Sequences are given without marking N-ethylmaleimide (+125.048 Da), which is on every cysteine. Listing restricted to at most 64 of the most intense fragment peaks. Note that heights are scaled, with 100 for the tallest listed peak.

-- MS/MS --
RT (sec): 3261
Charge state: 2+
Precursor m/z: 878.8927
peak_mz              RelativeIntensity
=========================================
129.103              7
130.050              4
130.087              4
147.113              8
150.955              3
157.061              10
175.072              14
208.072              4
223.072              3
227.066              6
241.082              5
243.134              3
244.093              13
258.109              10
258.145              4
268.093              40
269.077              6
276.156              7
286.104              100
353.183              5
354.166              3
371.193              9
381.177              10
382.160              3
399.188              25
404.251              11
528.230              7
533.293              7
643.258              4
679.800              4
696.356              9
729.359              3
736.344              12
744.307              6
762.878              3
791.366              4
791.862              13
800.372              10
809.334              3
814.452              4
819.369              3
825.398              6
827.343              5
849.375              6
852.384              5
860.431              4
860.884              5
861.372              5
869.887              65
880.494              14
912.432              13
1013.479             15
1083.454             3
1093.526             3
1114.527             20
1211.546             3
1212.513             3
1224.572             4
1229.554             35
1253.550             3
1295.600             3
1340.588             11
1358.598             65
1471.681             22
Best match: [Acetyl]-DQIEDTTSEYEKEK
Est. probability: 70%
Other possibilities: anything else [30%]
Observed mass: 1755.771 Da
Peak annotations: y1-H2O = 129.103 | a1 = 130.050 | y1-NH3 = 130.087 | y1 = 147.113 | int IE = 243.134 | a2 = 258.109 | y2-H2O = 258.145 | b2-H2O = 268.093 | b2-NH3 = 269.077 | y2 = 276.156 | b2 = 286.104 | a3 = 371.193 | b3-H2O = 381.177 | b3-NH3 = 382.160 | b3 = 399.188 | y3 = 404.251 | b4 = 528.230 | y4 = 533.293 | b5 = 643.258 | y11 2+ = 679.800 | y5 = 696.356 | y12 2+ = 736.344 | b6 = 744.307 | y13-H2O 2+ = 791.366 | y13-NH3 2+ = 791.862 | y13 2+ = 800.372 | y6 = 825.398 | b7-H2O = 827.343 | parent-H2O 2+ = 869.887 | y7 = 912.432 | y8 = 1013.479 | y9 = 1114.527 | y10-H2O = 1211.546 | y10 = 1229.554 | y11-H2O = 1340.588 | y11 = 1358.598 | y12 = 1471.681

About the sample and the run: Derived from Drosophila melanogaster. Sample details: strain: S2R+; material: cells; silac mix: Hakai knockdown (heavy) vs lacZ control knockdown (light), forward. Proteins were proteolysed with trypsin. How were the spectra acquired? On Q Exactive Plus, using HCD.